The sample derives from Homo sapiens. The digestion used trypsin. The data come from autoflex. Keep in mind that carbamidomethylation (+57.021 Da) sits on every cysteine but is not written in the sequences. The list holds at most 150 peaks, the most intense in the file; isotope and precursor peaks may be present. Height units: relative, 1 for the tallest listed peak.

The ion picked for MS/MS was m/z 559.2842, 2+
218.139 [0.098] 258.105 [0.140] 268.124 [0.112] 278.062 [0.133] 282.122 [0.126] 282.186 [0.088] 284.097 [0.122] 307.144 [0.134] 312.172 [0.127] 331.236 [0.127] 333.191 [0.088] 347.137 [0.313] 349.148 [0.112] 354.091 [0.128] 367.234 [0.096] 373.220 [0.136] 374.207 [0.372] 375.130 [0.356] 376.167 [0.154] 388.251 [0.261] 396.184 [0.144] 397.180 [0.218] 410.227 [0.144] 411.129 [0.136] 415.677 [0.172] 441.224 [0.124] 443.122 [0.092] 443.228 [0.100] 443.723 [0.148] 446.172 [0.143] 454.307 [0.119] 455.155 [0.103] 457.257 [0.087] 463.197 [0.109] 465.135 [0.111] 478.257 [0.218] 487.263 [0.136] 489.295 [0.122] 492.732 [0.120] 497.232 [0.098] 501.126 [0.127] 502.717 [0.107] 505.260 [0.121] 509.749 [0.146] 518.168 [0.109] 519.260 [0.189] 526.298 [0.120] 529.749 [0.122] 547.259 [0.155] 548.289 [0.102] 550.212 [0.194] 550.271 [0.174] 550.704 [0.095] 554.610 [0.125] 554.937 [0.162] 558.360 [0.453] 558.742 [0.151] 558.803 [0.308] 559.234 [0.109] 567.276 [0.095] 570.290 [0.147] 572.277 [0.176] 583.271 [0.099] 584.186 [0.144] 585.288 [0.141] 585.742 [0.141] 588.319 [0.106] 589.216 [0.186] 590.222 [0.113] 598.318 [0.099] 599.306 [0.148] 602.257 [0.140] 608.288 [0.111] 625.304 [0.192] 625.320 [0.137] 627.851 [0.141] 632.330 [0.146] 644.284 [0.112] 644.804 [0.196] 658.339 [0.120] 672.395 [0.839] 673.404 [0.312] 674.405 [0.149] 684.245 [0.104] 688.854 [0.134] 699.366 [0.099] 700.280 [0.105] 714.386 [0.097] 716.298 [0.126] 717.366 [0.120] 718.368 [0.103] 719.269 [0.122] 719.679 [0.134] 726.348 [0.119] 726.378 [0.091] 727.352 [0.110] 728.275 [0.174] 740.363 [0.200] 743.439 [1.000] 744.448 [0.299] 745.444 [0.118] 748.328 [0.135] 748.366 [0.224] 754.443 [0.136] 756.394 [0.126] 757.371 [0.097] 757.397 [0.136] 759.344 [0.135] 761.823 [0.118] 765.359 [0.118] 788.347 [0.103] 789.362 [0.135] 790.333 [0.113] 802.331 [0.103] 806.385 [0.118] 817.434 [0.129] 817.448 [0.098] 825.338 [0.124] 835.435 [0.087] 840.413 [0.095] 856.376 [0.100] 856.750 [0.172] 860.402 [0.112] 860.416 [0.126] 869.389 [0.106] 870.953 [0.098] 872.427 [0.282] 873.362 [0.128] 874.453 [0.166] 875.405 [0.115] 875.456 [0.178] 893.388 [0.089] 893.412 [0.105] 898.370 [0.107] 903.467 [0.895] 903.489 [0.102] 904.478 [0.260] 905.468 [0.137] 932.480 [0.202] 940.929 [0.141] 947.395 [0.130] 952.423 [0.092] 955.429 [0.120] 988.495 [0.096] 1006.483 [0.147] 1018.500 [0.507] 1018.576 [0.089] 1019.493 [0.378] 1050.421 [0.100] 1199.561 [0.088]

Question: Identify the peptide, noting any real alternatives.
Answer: {"VDCANGIGALK": 0.99}

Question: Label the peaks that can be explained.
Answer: y(3) = 331.236; y(4) = 388.251; y(7) = 672.395; y(8) = 743.439; y(9) = 903.467; y(10) = 1018.500; y(10) 2+ = 509.749; b(3) = 375.130; b(4) = 446.172; y(9)-NH3 2+ = 443.723; a(3) = 347.137; precursor-H2O 2+ = 550.271; y(7) isotope = 673.404; y(7) 2nd isotope = 674.405; y(8) isotope = 744.448

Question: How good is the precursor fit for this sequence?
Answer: The expected m/z is 559.2871, making the error -5.3 ppm.

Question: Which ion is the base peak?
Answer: m/z 743.439 is assigned as y(8), that is, the last 8 residues (ANGIGALK), charge 1+.

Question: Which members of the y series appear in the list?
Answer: y3, y4, y7, y8, y9 and y10.